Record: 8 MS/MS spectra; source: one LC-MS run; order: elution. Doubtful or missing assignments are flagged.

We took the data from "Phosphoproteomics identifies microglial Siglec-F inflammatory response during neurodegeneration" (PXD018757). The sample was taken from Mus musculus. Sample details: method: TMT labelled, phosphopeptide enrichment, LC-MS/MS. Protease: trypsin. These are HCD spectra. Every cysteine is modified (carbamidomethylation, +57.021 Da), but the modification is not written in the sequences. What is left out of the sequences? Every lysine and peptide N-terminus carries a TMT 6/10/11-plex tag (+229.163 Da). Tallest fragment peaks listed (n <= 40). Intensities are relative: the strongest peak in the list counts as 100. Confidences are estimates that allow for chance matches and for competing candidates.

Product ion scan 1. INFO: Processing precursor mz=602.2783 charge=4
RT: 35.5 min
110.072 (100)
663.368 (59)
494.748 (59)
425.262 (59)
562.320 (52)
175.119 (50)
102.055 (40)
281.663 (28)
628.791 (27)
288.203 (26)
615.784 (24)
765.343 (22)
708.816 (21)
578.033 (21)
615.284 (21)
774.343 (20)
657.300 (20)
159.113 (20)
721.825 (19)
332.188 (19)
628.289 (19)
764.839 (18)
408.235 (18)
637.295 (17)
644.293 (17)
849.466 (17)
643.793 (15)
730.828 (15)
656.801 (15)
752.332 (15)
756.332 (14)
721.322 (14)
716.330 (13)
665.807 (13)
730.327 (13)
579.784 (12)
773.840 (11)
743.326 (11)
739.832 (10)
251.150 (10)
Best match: REEQTDTS(ph)DGESVTHHIR (prob. 0.70) / REEQTDT(ph)SDGESVTHHIR (prob. 0.25)
Same sequence; the site is what is uncertain.
Taxon: Mus musculus
Annotation under the best match:
mz,ion
110.07,immonium H
663.37,y5
494.75,b6++
425.26,y3
562.32,y4
175.12,y1
102.06,immonium E
281.66,y4++
288.20,y2
774.34,b12-H3PO4++ isotope
332.19,y5++
408.24,y3-NH3
637.30,b9-H3PO4++
849.47,y7
730.83,b11-H3PO4++ isotope
665.81,b10-H3PO4++
730.33,b11-H3PO4++
579.78,b8-H3PO4++
773.84,b12-H3PO4++
251.15,int(HI)

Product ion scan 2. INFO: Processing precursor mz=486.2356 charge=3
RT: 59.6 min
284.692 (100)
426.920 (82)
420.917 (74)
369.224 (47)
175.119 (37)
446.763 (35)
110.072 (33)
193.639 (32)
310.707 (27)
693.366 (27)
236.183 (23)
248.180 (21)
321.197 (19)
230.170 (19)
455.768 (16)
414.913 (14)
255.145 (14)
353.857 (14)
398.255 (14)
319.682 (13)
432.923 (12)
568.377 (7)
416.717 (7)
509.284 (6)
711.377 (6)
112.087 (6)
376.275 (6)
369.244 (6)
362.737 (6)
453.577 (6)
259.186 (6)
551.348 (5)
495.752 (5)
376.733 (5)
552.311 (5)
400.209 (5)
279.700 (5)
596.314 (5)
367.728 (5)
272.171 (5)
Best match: RLS(ph)PSAS(ph)PPR (prob. 0.60) / RLS(ph)PS(ph)ASPPR (prob. 0.35)
Same sequence; the site is what is uncertain.
Taxon: Mus musculus
Annotation under the best match:
mz,ion
284.69,b3-H3PO4++
369.22,y3
175.12,y1
193.64,b1++
693.37,y7-H3PO4
230.17,intact tag
255.15,y2-NH3
568.38,b3-H3PO4
416.72,b5-H2O++
509.28,y5-H3PO4
112.09,immonium R-NH3
453.58,prec-H3PO4+++
495.75,b7-H3PO4++
376.73,b5-H3PO4++
596.31,y6-H3PO4
272.17,y2

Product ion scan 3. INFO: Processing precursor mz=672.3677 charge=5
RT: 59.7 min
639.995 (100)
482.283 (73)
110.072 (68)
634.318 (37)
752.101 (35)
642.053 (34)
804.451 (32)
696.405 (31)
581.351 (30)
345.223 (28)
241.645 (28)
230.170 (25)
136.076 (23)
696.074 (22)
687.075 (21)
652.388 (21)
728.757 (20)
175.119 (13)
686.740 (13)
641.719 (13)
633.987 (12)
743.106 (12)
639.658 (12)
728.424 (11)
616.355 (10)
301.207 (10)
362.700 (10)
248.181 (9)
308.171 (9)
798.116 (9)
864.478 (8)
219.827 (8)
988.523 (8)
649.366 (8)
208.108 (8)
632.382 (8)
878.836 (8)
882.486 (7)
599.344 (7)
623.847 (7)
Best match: AHSAQIAKPIRPGHYPASS(ph)PTAVHAVR (prob. 0.30) / AHSAQIAKPIRPGHY(ph)PASSPTAVHAVR (prob. 0.25) / AHSAQIAKPIRPGHYPASSPT(ph)AVHAVR (prob. 0.15) / AHSAQIAKPIRPGHYPAS(ph)SPTAVHAVR (prob. 0.10)
Same sequence; the site is what is uncertain.
Annotation under the best match:
mz,ion
482.28,y4
110.07,immonium H
752.10,b17+++
696.41,b15+++ isotope
581.35,y5
345.22,y3
241.65,y4++
230.17,intact tag
136.08,immonium Y
696.07,b15+++
652.39,y6
728.76,b16+++ isotope
175.12,y1
641.72,b14+++
728.42,b16+++
301.21,b1
362.70,b5++
308.17,int(AVH)

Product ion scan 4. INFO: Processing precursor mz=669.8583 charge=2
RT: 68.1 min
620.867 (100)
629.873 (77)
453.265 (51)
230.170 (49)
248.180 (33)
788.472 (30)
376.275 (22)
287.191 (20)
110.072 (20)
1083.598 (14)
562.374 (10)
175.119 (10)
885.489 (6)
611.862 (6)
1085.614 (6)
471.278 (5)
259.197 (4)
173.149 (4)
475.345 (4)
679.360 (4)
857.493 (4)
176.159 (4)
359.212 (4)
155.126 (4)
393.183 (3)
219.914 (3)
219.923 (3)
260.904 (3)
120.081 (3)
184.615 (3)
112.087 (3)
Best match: GPS(ph)PESVK (prob. 0.99)
Modifications: phosphorylation on S3; Precursor error: +1.7 ppm; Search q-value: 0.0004; Taxon: Mus musculus; Order taken from the database: P2-S3, P4-E5
Annotation:
mz,ion
620.87,prec-H3PO4++
453.27,b3-H3PO4
230.17,intact tag
788.47,y5
376.28,y1
287.19,b1
562.37,y3
259.20,a1
475.35,y2
679.36,b5-H3PO4
857.49,y6-H3PO4

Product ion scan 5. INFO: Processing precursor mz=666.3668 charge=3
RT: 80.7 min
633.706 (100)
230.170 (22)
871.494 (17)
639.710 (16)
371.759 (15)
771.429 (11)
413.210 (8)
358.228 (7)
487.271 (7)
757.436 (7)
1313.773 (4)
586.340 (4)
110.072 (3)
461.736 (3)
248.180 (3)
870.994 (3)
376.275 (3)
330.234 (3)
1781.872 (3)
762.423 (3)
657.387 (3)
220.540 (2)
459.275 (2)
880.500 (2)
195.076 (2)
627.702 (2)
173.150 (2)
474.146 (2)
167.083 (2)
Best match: QEVTGSSAVS(ph)PIRK (prob. 0.50) / QEVT(ph)GSSAVSPIRK (prob. 0.15) / QEVTGSS(ph)AVSPIRK (prob. 0.15) / QEVTGS(ph)SAVSPIRK (prob. 0.10)
Same sequence; the site is what is uncertain.
Taxon: Mus musculus
Annotation under the best match:
mz,ion
633.71,prec-H3PO4+++
230.17,intact tag
371.76,y4++
358.23,b1
487.27,b2
1313.77,y11-H3PO4
586.34,b3
376.28,y1
330.23,a1
762.42,b13-H3PO4++
657.39,y11-H3PO4++
459.28,a2

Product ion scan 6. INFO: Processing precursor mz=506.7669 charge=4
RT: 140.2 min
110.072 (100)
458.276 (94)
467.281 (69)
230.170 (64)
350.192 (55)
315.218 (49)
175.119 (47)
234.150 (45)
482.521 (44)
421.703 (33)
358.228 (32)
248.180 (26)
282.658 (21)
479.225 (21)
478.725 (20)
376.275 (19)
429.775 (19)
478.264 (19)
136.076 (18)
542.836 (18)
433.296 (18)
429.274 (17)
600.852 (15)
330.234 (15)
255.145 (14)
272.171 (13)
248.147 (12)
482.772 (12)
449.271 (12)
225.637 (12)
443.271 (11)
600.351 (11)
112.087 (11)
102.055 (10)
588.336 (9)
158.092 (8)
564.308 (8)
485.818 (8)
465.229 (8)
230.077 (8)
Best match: QHS(ph)YDNILDKPR (prob. 0.99)
Modifications: phosphorylation on S3; Precursor error: +4.5 ppm; Taxon: Mus musculus; Order taken from the database: S3-Y4, L8-D9
Annotation:
mz,ion
110.07,immonium H
230.17,intact tag
315.22,y3++
175.12,y1
421.70,b5-H3PO4++
358.23,b1
282.66,b3-H3PO4++
479.23,b6-H3PO4++ isotope
478.73,b6-H3PO4++
478.26,b2-NH3
136.08,immonium Y
542.84,y7++
429.27,y5++
600.85,y8++ isotope
330.23,a1
255.15,y2-NH3
272.17,y2
248.15,b2++
600.35,y8++
112.09,immonium R-NH3
158.09,y1-NH3
564.31,b3-H3PO4
485.82,y6++
230.08,int(DN)

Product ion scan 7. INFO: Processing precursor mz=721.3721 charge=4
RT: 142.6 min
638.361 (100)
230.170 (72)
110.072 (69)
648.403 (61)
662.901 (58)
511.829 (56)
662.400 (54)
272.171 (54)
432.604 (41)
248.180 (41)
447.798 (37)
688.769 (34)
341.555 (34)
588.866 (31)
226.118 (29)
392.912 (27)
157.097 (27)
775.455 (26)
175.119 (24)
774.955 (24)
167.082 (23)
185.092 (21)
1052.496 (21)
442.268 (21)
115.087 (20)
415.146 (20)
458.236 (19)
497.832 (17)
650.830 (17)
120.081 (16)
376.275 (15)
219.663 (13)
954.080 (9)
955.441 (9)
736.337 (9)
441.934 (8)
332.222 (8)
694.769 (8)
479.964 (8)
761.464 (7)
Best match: GLHKQPGFPQPSPSDDPSLS(ph)PR (prob. 0.80) / GLHKQPGFPQPSPSDDPS(ph)LSPR (prob. 0.10)
Same sequence; the site is what is uncertain.
Taxon: Mus musculus
Annotation under the best match:
mz,ion
638.36,y6-H3PO4
230.17,intact tag
110.07,immonium H
662.90,b8++ isotope
511.83,b5++
662.40,b8++
272.17,y2
447.80,b4++
341.56,b5+++
588.87,b7++
226.12,int(QP)
392.91,b7+++
157.10,int(PS-CO)
775.46,b10++ isotope
175.12,y1
774.96,b10++
167.08,int(PS-H2O)
185.09,int(PS)
1052.50,y10-H3PO4
415.15,int(PSDD)
120.08,immonium F
955.44,y9-H3PO4
736.34,y6
441.93,b8+++

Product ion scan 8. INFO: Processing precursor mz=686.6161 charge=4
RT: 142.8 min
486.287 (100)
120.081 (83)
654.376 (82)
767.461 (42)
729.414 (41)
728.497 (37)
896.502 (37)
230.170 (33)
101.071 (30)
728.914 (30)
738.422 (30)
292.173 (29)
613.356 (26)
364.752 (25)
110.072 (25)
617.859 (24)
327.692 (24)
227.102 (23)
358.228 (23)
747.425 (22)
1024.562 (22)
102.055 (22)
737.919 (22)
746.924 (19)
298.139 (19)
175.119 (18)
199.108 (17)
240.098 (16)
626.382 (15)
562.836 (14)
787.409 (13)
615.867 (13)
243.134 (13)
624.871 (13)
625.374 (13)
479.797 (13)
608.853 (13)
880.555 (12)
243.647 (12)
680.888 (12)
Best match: QQPALEQFPEAAAHST(ph)PVKR (prob. 0.75) / QQPALEQFPEAAAHS(ph)TPVKR (prob. 0.25)
Same sequence; the site is what is uncertain.
Annotation under the best match:
mz,ion
486.29,b2
120.08,immonium F
654.38,b4
767.46,b5
728.50,y4
896.50,b6
230.17,intact tag
101.07,immonium Q
738.42,y12-H3PO4++ isotope
364.75,y4++
110.07,immonium H
227.10,int(PE)
358.23,b1
1024.56,b7
102.06,immonium E
737.92,y12-H3PO4++
298.14,int(PEA)
175.12,y1
199.11,int(PE-CO)
626.38,a4
243.13,int(LE)
624.87,y10-H3PO4++
625.37,y10-H3PO4++ isotope